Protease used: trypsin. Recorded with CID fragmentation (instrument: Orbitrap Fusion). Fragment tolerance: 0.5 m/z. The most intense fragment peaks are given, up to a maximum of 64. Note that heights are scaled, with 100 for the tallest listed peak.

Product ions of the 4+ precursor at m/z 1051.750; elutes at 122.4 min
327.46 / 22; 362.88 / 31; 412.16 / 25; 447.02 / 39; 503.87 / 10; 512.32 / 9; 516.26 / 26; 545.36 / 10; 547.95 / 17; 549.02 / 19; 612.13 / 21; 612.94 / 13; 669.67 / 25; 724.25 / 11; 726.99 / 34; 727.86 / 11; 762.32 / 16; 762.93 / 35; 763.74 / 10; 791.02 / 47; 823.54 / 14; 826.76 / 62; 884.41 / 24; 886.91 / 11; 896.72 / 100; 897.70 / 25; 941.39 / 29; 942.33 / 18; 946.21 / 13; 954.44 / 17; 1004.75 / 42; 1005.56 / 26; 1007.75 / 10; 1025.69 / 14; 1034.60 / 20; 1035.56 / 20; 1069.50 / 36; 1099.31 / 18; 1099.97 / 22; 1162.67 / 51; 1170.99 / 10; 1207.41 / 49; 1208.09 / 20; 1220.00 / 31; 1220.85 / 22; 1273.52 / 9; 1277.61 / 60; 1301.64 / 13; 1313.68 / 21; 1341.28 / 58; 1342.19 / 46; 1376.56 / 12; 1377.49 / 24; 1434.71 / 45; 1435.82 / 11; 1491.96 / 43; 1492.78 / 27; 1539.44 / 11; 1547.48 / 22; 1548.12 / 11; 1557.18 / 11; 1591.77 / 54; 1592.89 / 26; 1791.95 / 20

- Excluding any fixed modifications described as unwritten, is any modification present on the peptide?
  Yes. On the peptide: a TMT 6/10/11-plex tag on the N-terminus and a TMT 6/10/11-plex tag on K32.

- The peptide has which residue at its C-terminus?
  Arginine [R].

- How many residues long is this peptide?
  The peptide is 35 residues long.

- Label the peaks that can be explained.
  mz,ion
1791.95,y13
896.72,y13++
1004.75,y15++
1069.50,y16++
1220.00,y18++
1341.28,y21++
1376.56,y22++
1491.96,y24++
516.26,b4
327.46,b5++
724.25,b6
362.88,b6++
823.54,b7
412.16,b7++
512.32,b9++
547.95,b10++
612.13,b11++
669.67,b12++
726.99,b13++
762.32,b14++
791.02,b15++
826.76,b16++
884.41,b17++
941.39,b18++
1034.60,b19++
1099.31,b20++
1207.41,b22++
1301.64,b33+++
1025.69,b19-H2O++

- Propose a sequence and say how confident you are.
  {"(tmt)-ASAGHAVSIAQDDAGADDWETDPDFVNDVSEK(tmt)EQR": "near certain, 99%"}

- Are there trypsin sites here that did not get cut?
  1 found, after K32.

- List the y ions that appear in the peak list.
  y13, y15, y16, y18, y21, y22 and y24.